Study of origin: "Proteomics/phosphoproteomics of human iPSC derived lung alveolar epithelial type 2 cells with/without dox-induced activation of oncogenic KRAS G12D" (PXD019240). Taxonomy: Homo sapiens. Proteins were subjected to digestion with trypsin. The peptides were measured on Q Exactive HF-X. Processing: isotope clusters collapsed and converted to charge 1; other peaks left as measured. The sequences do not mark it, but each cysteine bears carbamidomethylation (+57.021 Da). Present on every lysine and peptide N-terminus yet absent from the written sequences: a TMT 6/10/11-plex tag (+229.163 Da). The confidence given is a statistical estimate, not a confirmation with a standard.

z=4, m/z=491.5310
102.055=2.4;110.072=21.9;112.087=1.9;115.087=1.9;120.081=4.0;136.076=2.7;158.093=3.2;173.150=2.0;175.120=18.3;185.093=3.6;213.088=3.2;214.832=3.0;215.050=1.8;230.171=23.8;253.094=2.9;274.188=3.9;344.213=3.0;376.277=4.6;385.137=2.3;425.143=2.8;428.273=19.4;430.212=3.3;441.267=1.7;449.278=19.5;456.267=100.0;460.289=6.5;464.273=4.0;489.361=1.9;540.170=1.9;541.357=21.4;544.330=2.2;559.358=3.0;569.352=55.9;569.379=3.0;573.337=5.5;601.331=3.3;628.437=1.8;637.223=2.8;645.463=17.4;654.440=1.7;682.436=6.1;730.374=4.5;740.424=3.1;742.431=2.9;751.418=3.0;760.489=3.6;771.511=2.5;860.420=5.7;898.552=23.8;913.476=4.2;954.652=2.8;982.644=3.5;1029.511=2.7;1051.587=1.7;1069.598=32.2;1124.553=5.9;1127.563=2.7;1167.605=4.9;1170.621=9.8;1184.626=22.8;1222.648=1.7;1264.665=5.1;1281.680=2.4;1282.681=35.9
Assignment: PEILPDGDHDLKR
Confidence in the match: very strong
Elemental formula: C81[13C]8H145N21[15N]2O26 | Monoisotopic mass: 1962.0940 Da | Error: +0.4 ppm | Intensity explained: 69% | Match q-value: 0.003 | Specificity: one end was not made by the enzyme
Explained peaks: {"y1 +R": 175.120, "y3 +LK": 645.463, "y4 +D": 760.489, "y5^2 +H": 449.278, "y7 +GD": 1069.598, "y8 +D": 1184.626, "y9 +P": 1281.680, "b2 +PE": 456.267, "b3 +I": 569.352, "b4 +L": 682.436, "y1-NH3": 158.093, "y3-NH3": 628.437, "y7-H2O": 1051.587, "y8-NH3": 1167.605, "a2": 428.273, "a3": 541.357, "a4": 654.440, "PD-CO internal": 185.093, "PD internal": 213.088, "DH internal": 253.094, "PDGD internal": 385.137, "DGDH internal": 425.143, "PDGDHD internal": 637.223, "E immonium": 102.055, "H immonium": 110.072, "R-NH3 immonium": 112.087, "intact tag": 230.171}